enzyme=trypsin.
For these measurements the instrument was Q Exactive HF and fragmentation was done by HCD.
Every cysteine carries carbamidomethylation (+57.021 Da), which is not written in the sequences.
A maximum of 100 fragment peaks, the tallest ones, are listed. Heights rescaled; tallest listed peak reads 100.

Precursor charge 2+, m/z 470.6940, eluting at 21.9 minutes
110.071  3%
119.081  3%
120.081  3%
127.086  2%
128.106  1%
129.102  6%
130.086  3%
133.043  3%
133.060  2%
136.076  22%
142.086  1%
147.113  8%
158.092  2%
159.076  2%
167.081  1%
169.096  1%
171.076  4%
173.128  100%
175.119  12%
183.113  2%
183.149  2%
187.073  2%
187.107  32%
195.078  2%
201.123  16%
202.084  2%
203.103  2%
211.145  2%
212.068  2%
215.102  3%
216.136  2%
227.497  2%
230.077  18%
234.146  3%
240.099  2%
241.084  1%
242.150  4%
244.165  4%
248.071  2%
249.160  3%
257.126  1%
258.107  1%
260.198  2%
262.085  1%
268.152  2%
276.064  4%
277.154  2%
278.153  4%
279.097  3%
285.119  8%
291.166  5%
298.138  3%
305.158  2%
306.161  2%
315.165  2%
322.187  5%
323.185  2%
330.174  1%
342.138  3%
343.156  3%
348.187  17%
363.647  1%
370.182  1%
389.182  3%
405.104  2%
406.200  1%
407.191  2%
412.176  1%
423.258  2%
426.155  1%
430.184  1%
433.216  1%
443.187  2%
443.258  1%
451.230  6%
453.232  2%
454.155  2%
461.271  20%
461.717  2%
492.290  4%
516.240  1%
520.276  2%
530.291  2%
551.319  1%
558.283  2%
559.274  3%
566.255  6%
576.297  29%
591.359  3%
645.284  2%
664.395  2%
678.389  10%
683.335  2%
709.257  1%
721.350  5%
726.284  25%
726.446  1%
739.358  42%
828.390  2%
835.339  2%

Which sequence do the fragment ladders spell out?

The uncharged mass of the precursor at m/z 470.6940 (2+) is 939.373 Da.

y ladder, starting at 19.018 for water plus a proton, read from the C-terminus:
y1 175.119: +156.101 = R
y2 322.187: +147.068 = F
y3 451.230: +129.043 = E
y4 566.255: +115.025 = D
y5 726.284: +160.029 = C(+57.02)
Remainder from the last y ion to MH+: 214.10 = a gap that could be D + V

What the steps support is (214.10 Da)CDEFR; they leave the rest open.

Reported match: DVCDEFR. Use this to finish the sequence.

214.10 Da is DV, whose residues add up to 214.095.
Calculated mass 939.376 Da; observed 939.373 Da.

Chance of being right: 98%
Peaks accounted for:
120.081: Imm-F
133.043: Imm-C(cam)
158.092: y1-NH3
175.119: y1
187.107: a2
215.102: b2
305.158: y2-NH3
322.187: y2
363.647: y5++
433.216: y3-H2O
451.230: y3
566.255: y4
709.257: y5-NH3
726.284: y5